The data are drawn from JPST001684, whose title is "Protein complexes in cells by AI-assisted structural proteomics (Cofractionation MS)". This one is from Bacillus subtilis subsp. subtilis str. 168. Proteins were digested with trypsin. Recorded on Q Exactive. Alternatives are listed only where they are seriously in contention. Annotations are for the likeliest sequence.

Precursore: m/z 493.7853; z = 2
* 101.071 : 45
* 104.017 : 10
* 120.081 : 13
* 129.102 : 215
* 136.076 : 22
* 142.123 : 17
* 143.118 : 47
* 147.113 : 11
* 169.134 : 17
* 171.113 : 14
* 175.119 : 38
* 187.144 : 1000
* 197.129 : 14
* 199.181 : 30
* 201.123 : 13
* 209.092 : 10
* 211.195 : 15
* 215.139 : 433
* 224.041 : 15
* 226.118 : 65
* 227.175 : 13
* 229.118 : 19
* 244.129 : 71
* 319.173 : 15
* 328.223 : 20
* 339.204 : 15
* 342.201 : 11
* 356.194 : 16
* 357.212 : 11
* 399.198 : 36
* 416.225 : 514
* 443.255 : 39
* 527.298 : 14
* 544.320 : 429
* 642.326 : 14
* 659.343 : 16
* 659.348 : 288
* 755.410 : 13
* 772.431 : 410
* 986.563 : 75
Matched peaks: y1 +R (175.119); y3 +SG (319.173); y4 +P (416.225); y5 +K (544.320); y6 +D (659.348); y7 +L (772.431); b2 +TL (215.139); b3 +L (328.223); b4 +D (443.255); y4-NH3 (399.198); y5-NH3 (527.298); y6-NH3 (642.326); y7-NH3 (755.410); b2-H2O (197.129); a2 (187.144); precursor (986.563); LL-CO internal (199.181); LD-CO internal (201.123); LL internal (227.175); LD internal (229.118); DK internal (244.129); LLD internal (342.201); LDK internal (357.212)
Hits:
* TLLDKPSGR [0.99]
Modifications: none | Formula: C42H75N13O14 | Calculated monoisotopic mass: 985.5556 Da | Precursor mass error: +0.4 ppm | Explained intensity: 86% | Bond coverage: 6 of 8 | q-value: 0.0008 | Source protein: Hypoxanthine-guanine phosphoribosyltransferase (hprT, P37472) | Location: 127-135 | Protein's organism: Bacillus subtilis | Residues the ladder does not order: T1-L2, S7-G8